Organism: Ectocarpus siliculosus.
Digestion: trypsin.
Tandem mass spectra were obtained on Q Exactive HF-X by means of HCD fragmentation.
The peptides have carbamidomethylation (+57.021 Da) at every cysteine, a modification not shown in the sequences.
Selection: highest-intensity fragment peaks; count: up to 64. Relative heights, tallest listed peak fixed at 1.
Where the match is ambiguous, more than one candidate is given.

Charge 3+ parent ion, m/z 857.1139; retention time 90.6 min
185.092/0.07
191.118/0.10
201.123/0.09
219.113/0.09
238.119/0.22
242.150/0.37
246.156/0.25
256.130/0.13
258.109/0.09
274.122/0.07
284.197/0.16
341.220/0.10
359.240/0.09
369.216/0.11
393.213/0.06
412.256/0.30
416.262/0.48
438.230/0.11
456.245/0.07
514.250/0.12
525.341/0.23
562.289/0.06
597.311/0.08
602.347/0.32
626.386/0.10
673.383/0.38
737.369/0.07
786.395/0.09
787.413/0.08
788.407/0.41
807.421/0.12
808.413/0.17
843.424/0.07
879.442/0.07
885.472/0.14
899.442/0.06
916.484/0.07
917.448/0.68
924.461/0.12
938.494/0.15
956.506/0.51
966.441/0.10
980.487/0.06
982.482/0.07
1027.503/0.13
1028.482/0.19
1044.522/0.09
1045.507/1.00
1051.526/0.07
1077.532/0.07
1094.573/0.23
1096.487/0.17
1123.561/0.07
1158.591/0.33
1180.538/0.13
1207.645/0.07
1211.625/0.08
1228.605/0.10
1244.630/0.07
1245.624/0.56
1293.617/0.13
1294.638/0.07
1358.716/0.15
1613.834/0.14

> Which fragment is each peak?
185.09 = internal-PS; 201.12 = internal-LS; 238.12 = internal-APS-H2O; 242.15 = internal-LQ; 246.16 = y2; 256.13 = internal-APS; 258.11 = internal-QE; 284.20 = b3; 341.22 = internal-VLQ; 359.24 = y3; 369.22 = internal-PSAL; 412.26 = b4; 416.26 = y4; 456.25 = internal-PSALS; 514.25 = y9-H2O^2+; 525.34 = b5; 602.35 = y5; 626.39 = b6; 673.38 = y6; 788.41 = y7; 807.42 = y15^2+; 885.47 = b9; 899.44 = y8-H2O; 917.45 = y8; 938.49 = b10-H2O; 956.51 = b10; 1027.50 = y9-H2O; 1028.48 = y9-NH3; 1045.51 = y9; 1123.56 = b12-NH3; 1158.59 = y10; 1211.63 = b13; 1228.61 = y11-NH3; 1245.62 = y11; 1358.72 = y12; 1613.83 = y15

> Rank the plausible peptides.
AVLQITSDGAPSALSIQEN[Deamidated]AWGLAR 99%

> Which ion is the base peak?
Ion y9 is the peak at m/z 1045.507: the last 9 residues (QENAWGLAR), charge 1+.

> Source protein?
Fructose-bisphosphate aldolase (FBA1, D7FNZ9), residues 184 to 208.

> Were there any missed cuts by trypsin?
No missed cleavages.